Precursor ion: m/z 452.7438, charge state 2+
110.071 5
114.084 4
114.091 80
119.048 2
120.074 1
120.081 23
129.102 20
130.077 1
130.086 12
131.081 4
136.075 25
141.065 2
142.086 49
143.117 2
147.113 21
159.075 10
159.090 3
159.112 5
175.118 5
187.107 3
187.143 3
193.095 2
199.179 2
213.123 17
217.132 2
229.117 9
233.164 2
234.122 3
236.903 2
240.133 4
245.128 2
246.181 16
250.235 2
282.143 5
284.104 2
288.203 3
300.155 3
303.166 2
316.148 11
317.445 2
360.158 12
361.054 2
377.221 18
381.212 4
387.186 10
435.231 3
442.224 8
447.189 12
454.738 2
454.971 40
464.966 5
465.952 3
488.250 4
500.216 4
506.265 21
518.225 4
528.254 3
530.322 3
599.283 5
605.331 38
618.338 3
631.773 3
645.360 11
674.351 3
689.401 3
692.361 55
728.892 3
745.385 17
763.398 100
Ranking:
* [Acetyl]-VASVEMVK, probability 0.99
Elemental formula: C39H69N9O13S
Precursor error: -0.6 ppm
Protein: Asparagine synthetase [glutamine-hydrolyzing] (ASNS, P08243)
Residues: 196-203
Taxon: Homo sapiens
Neutral mass: 903.473 Da
Residues whose order the peaks leave open: none
Fragment assignments:
  114.091 a1
  129.102 y1-H2O
  130.086 y1-NH3
  131.081 internal-AS-CO
  141.065 internal-AS-H2O
  142.086 b1
  147.113 y1
  159.075 internal-AS
  159.112 internal-SV-CO
  187.107 internal-SV
  213.123 b2
  229.117 internal-VE
  246.181 y2
  282.143 b3-H2O
  300.155 b3
  303.166 y5^2
  316.148 internal-SVE
  360.158 internal-VEM
  377.221 y3
  381.212 b4-H2O
  387.186 internal-ASVE
  447.189 internal-SVEM
  488.250 y4-H2O
  506.265 y4
  605.331 y5
  674.351 y6-H2O
  692.361 y6
  745.385 y7-H2O
  763.398 y7

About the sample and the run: Sampled organism(s): Homo sapiens. Enzymatic digestion was performed using trypsin. The technique used to fragment the peptides was HCD.